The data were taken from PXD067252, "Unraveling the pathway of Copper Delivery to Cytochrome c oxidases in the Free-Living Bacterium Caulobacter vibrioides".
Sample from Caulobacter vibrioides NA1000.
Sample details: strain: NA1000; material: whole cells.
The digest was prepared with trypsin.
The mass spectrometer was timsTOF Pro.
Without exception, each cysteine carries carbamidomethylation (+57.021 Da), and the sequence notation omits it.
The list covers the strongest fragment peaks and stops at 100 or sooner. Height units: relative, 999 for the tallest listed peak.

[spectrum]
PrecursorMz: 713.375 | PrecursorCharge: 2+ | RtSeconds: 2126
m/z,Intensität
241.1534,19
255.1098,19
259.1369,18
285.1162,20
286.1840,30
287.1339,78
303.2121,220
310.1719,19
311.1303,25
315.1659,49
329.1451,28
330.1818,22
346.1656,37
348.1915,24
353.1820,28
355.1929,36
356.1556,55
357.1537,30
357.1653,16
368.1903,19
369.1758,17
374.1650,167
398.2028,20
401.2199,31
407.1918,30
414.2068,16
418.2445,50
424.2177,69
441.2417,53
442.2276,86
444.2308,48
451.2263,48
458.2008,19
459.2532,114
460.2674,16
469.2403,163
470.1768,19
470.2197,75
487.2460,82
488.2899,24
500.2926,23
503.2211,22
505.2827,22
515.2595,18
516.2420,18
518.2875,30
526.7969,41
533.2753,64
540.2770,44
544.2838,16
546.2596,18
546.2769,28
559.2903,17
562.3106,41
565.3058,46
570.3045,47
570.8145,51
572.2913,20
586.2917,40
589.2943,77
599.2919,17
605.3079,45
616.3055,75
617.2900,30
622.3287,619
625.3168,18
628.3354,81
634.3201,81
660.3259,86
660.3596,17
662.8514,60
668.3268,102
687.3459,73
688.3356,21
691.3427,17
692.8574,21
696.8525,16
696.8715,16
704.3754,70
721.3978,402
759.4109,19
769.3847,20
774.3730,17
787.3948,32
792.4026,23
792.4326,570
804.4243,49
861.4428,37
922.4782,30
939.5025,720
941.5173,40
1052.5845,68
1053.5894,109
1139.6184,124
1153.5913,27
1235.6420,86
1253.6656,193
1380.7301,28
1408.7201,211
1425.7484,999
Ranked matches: {"TANSLFAVGFDKR": "very strong"}
Intensity explained: 72%; Protein: Probable oxidoreductase (CCNA_00403, A0A0H3C6R5); Protein's organism: Caulobacter vibrioides; Order not shown by the fragments: K12-R13
Matched peaks:
mz,ion
1425.75,parent
939.50,y8
622.33,y5
792.43,y7
721.40,y6
303.21,y2
1253.67,y11
374.17,b4
469.24,b5-H2O
1139.62,y10
459.25,a5
1235.64,y11-H2O
487.25,b5
634.32,b6
287.13,b3
470.22,b5-NH3
616.31,b6-H2O
687.35,b7-H2O
704.38,parent-H2O++
1052.58,y9
662.85,y12++
356.16,b4-H2O
418.24,y3
315.17,internal-NSL
804.42,b8
570.30,y10++
565.31,y4
605.31,y5-NH3
526.80,y9++
861.44,b9
787.39,b8-NH3
286.18,y2-NH3
518.29,y9-NH3++
922.48,y8-NH3
617.29,b6-NH3
348.19,internal-SLF
330.18,internal-SLF-H2O
688.34,b7-NH3
259.14,a3